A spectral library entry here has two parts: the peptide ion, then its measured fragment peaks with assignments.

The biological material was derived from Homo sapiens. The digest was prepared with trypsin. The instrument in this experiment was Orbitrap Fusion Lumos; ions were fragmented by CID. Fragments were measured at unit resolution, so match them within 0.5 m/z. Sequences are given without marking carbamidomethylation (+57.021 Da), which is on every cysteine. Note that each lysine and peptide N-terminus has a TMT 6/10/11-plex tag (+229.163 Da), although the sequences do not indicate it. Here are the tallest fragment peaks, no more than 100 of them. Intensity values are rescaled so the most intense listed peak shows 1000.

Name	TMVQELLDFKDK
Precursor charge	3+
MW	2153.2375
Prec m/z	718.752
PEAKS
230.25 | 69
331.30 | 50 b1
375.40 | 26
376.25 | 285 y1
377.07 | 33 y1 isotope
424.94 | 32
444.35 | 29
446.03 | 41
461.02 | 22
462.25 | 51 b2
489.38 | 36
491.44 | 36 y2
498.39 | 1000 y4^2+
499.45 | 24
504.11 | 47
516.25 | 25
555.96 | 67
561.18 | 67
561.92 | 28
594.08 | 30
605.35 | 26
612.33 | 40
612.95 | 23
618.30 | 32
619.35 | 32
620.49 | 35
642.82 | 23
644.65 | 31
646.51 | 21
653.73 | 80
654.80 | 29
660.14 | 29
661.47 | 56
666.05 | 78
667.25 | 46
668.89 | 133 y7^2+
675.24 | 38
689.36 | 61 b4
690.34 | 23 b4 isotope
697.32 | 45
698.72 | 38
700.44 | 32
703.59 | 63
704.36 | 158
705.96 | 23
706.79 | 35
707.69 | 33
708.70 | 37
709.82 | 59
712.82 | 166 prec-18^3+
733.28 | 32
737.94 | 22
743.50 | 29
763.72 | 26
788.85 | 103 y9-18^2+ or y9-17^2+
796.51 | 28
797.55 | 97 y9^2+
800.58 | 22
818.55 | 153 b5
819.65 | 48 b5 isotope
820.57 | 21
821.50 | 26
826.74 | 30
828.88 | 38
832.61 | 86 b10^2+
838.56 | 38
839.57 | 53
841.59 | 40
847.06 | 89 y10^2+
848.85 | 55
849.66 | 26
853.94 | 24
876.14 | 21
878.90 | 28
881.30 | 24
882.25 | 21
890.07 | 602 b11^2+
891.04 | 71
898.85 | 42
899.47 | 22
912.63 | 97 y11^2+
913.70 | 31
919.83 | 29
931.66 | 68 b6
932.60 | 24 b6 isotope
962.96 | 106
963.56 | 115
989.83 | 31
990.67 | 165
991.54 | 54
995.70 | 28 y4
998.87 | 720
999.68 | 657
1000.64 | 316
1001.77 | 35
1044.60 | 63 b7
1110.71 | 36 y5
1159.65 | 331 b8
1160.61 | 150 b8 isotope
1264.59 | 22
//
Match probability: 0.99

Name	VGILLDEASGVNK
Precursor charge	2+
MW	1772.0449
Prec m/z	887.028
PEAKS
329.29 | 78 b1
376.27 | 150 y1
386.29 | 102 b2
387.26 | 55
471.32 | 99 a3
490.26 | 194 y2
491.29 | 65 y2 isotope
499.43 | 242 b3
500.53 | 86 b3 isotope
542.55 | 112
589.41 | 73 y3
612.38 | 248 b4
613.48 | 132 b4 isotope
619.27 | 68
643.55 | 69
646.50 | 129 y4
647.56 | 59 y4 isotope
725.60 | 309 b5
726.56 | 83 b5 isotope
733.54 | 267 y5
734.62 | 155 y5 isotope
758.51 | 69
773.39 | 123
801.91 | 77
804.45 | 220 y6
805.58 | 114 y6 isotope
809.33 | 60
821.54 | 58
823.47 | 59
836.35 | 64
839.39 | 76
840.57 | 646 b6
841.57 | 544
852.18 | 56
855.02 | 193
856.33 | 59
857.55 | 72
858.45 | 143
861.65 | 95
862.89 | 615
863.62 | 125
864.88 | 131
866.07 | 206
869.67 | 233
871.24 | 92
875.56 | 167
876.60 | 62
878.68 | 1000
879.64 | 64
907.36 | 67
915.57 | 96 y7-18
916.74 | 113
917.72 | 101
929.58 | 74
933.49 | 430 y7
934.56 | 437
943.95 | 96
969.75 | 74 b7
970.62 | 169
973.81 | 69
991.80 | 70
1006.72 | 151
1010.94 | 63
1040.62 | 142 b8
1041.58 | 158
1045.39 | 62
1048.59 | 242 y8
1049.64 | 351
1114.70 | 70
1123.44 | 78
1127.66 | 76 b9
1128.63 | 109
1131.67 | 67
1134.89 | 70
1155.61 | 71
1161.67 | 220 y9
1162.68 | 189 y9 isotope
1172.71 | 84
1185.80 | 58
1198.47 | 64
1232.80 | 108
1251.90 | 57
1252.83 | 105
1254.13 | 103
1257.87 | 58 y10-17
1260.93 | 85
1274.64 | 148 y10
1275.79 | 318
1283.68 | 87 b11
1284.69 | 216
1398.72 | 208
1399.83 | 92
1444.92 | 76 y12
1445.82 | 350
1544.79 | 142
1615.96 | 75
1616.96 | 203
1617.93 | 202
1618.94 | 226
1619.99 | 104
//
Match probability: 0.99

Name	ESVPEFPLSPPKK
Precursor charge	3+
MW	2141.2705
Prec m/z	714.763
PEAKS
230.19 | 56
298.19 | 52
306.17 | 94
359.33 | 40
376.30 | 71 y1
415.93 | 76
446.26 | 86 b2
460.07 | 67
464.54 | 1000 y4^2+
465.49 | 49
508.06 | 412 y5^2+ or b7^2+
508.83 | 47
517.34 | 94 a3
527.44 | 112 b3-18 or y10-18^3+
545.36 | 337 b3
546.24 | 74 b3 isotope
553.34 | 110
554.35 | 52
555.37 | 44
604.55 | 50
613.09 | 522 y7^2+
642.71 | 43
650.58 | 46
654.97 | 47
657.27 | 59
659.01 | 52
662.40 | 39
670.14 | 73
671.50 | 65
676.04 | 53
684.48 | 38
685.37 | 92
686.62 | 262 y8^2+
687.38 | 138
693.20 | 74
694.07 | 64
697.47 | 68
699.25 | 68
700.28 | 49
701.48 | 95
703.37 | 87
705.16 | 74
706.21 | 225
709.01 | 234 prec-18^3+
754.69 | 42
770.61 | 77
771.47 | 309 b5
772.44 | 96 b5 isotope
787.51 | 38
794.66 | 130
795.36 | 213
796.01 | 52
797.25 | 49
799.70 | 714 y10^2+
800.59 | 70
821.02 | 45
830.60 | 96 y3
831.60 | 51 y3 isotope
842.85 | 46
849.74 | 58
853.79 | 52
865.47 | 41
883.92 | 39
884.69 | 69
890.62 | 60
892.83 | 73
893.49 | 46
901.45 | 78
918.47 | 460 b6
919.46 | 274 b6 isotope
920.41 | 43
926.05 | 41
926.99 | 55
927.64 | 530 y4
928.64 | 279 y4 isotope
948.41 | 39
956.72 | 172
957.73 | 103
984.20 | 48
985.24 | 228
986.22 | 55
992.89 | 208
993.71 | 650
994.76 | 268
995.61 | 92
1014.70 | 107 y5
1015.67 | 71
1086.55 | 53
1121.59 | 53
1122.59 | 112
1123.54 | 249
1124.46 | 88
1128.62 | 97 b8
1129.59 | 78 b8 isotope
1197.61 | 51
1198.67 | 51
1215.74 | 145 b9
1216.62 | 96 b9 isotope
1224.84 | 51 y7
1273.70 | 45
//
Match probability: 0.99

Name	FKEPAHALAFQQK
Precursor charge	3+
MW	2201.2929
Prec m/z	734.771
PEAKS
376.34 | 207 y1
377.44 | 76
487.44 | 68 y2-17
489.39 | 73
504.46 | 131 y2
508.11 | 60
516.32 | 136 b5^2+
517.27 | 151
518.47 | 67
530.34 | 75
543.66 | 108
563.45 | 51
570.78 | 193
584.90 | 430 b6^2+
586.12 | 76
588.67 | 97
620.42 | 635 b7^2+
629.06 | 58
632.40 | 171 y3
648.54 | 52
654.92 | 51
656.64 | 93
662.82 | 136
668.55 | 62
670.55 | 83 y10^2+
674.14 | 68
676.32 | 199
676.93 | 864 b8^2+
677.56 | 551
679.38 | 211
682.54 | 108
684.08 | 52
685.38 | 126
691.33 | 87
693.80 | 85
700.61 | 81
702.35 | 137
703.12 | 80
705.75 | 137
706.96 | 66
712.49 | 605 b9^2+
713.44 | 218
716.31 | 188
716.98 | 72
718.80 | 327
720.83 | 120
721.77 | 106
723.06 | 406
723.80 | 153
724.66 | 89
725.92 | 1000
726.83 | 74
728.91 | 108 prec-18^3+
754.52 | 64
766.53 | 53
772.05 | 66
773.74 | 60
779.58 | 239 y4
780.63 | 90 y4 isotope
785.97 | 167 b10^2+
794.53 | 101
799.43 | 104
820.59 | 95
832.31 | 58
835.81 | 103
836.51 | 120
838.65 | 59
846.21 | 100
849.74 | 172
850.48 | 319 y5
851.49 | 70 y5 isotope
852.17 | 61
857.21 | 110
863.77 | 186 b3
875.24 | 125
880.33 | 57
889.30 | 58
905.28 | 55
907.81 | 78
911.42 | 323
913.94 | 215 y12^2+ or b12^2+
914.64 | 55
921.29 | 76
926.60 | 110
946.92 | 87
950.21 | 56
951.53 | 133
952.62 | 72
963.69 | 181 y6
964.95 | 62
978.54 | 96
986.97 | 83
1023.21 | 121
1024.40 | 447
1034.56 | 148 y7
1092.51 | 84
1309.83 | 80
1310.68 | 90
1311.65 | 61
1312.73 | 57
//
Match probability: 0.99

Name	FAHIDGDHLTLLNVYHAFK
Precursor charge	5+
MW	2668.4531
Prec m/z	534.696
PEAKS
279.16 | 40
293.26 | 180 b3^2+
349.66 | 67
365.48 | 60
366.23 | 134 y4^2+
375.01 | 187
376.35 | 149 y1
377.34 | 31
403.48 | 44
406.65 | 44
407.37 | 69
412.62 | 222
420.45 | 95
430.84 | 59
431.71 | 71
434.36 | 42
440.36 | 428
445.35 | 59
446.41 | 511 b10^3+
447.66 | 86
448.33 | 145 b2
468.52 | 72
469.33 | 66
474.72 | 34
478.22 | 308
484.02 | 132
485.06 | 227
489.25 | 31
493.40 | 165 b7^2+
497.13 | 119
499.41 | 49
504.39 | 31
508.52 | 82
510.88 | 153
512.92 | 136
515.45 | 393
516.71 | 157
517.63 | 85
519.10 | 31
520.00 | 384
520.86 | 161
521.69 | 83
522.50 | 78
523.41 | 304 y2
524.32 | 86 y2 isotope
525.91 | 187
527.73 | 604
528.76 | 55
547.93 | 231
551.95 | 33
552.79 | 73
553.64 | 108
554.51 | 354 y7^2+
556.38 | 49
557.55 | 37
559.82 | 201 b13^3+
561.23 | 54
561.99 | 943 b8^2+
563.00 | 42
570.07 | 44
585.35 | 159 b3
586.43 | 66 b3 isotope
587.04 | 62
592.78 | 119
594.39 | 285 y3
595.39 | 53 y3 isotope
603.61 | 36
610.90 | 403 y8^2+
611.60 | 117
613.86 | 84
618.47 | 89 b9^2+
619.83 | 94 y14^3+
625.11 | 33
652.20 | 252
658.21 | 332 y15^3+
659.16 | 37
659.92 | 59
667.65 | 721 y9^2+
669.00 | 57
686.86 | 33
689.82 | 180
695.86 | 304 y16^3+
698.40 | 35 b4
709.47 | 41
716.47 | 60
718.16 | 1000 y10^2+
722.87 | 36
725.30 | 36
725.94 | 31
731.49 | 68 y4
732.64 | 57
774.49 | 66 y11^2+
781.94 | 35
830.04 | 50
839.11 | 131 b13^2+
879.69 | 92 b14-18^2+
888.46 | 87 b14^2+
889.13 | 44
894.42 | 33 y5
985.51 | 47 b7
//
Match probability: 0.99